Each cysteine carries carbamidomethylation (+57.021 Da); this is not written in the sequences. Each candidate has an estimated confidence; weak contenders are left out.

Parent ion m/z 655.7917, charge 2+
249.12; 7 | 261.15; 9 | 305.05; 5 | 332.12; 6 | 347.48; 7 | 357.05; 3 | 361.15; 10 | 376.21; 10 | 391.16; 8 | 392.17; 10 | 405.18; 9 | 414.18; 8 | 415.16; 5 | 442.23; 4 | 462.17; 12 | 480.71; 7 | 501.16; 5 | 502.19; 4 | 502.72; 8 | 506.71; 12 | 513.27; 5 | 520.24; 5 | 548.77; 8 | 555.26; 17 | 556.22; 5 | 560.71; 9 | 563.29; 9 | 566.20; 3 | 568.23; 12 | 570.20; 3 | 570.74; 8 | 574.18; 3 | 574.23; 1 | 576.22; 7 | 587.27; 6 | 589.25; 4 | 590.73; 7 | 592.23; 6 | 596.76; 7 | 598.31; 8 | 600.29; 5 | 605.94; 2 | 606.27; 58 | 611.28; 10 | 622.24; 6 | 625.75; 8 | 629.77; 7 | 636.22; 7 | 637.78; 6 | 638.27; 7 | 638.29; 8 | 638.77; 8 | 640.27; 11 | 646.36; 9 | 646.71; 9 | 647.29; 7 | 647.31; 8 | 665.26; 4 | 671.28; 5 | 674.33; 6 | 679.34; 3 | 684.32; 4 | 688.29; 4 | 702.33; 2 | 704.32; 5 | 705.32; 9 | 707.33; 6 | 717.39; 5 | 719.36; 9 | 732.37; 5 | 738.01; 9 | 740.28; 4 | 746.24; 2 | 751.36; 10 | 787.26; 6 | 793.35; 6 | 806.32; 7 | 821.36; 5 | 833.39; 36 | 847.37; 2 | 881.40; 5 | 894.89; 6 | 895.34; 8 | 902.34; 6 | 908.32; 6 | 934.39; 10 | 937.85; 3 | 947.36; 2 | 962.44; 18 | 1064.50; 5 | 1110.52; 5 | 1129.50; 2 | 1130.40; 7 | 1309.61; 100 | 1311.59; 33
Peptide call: SNFENLSEENK
Estimated probability: 90%
Also possible: none
Source protein: Chromatin assembly factor 1 subunit A (RLF2, Q12495) | Neutral mass: 1309.569 Da
Ion assignments: 261.15 is y2 | 606.27 is y5 | 719.36 is y6 | 833.39 is y7 | 962.44 is y8 | 555.26 is y9^2 | 592.23 is b5 | 705.32 is b6 | 589.25 is y5-NH3 | 702.33 is y6-NH3 | 332.12 is b3-NH3 | 574.23 is b5-H2O | 688.29 is b6-NH3 | 647.29 is parent-NH3^2 | 391.16 is int. NFE

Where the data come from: The sample was sourced from Saccharomyces cerevisiae. Enzyme: trypsin. For these measurements the instrument was timsTOF Pro.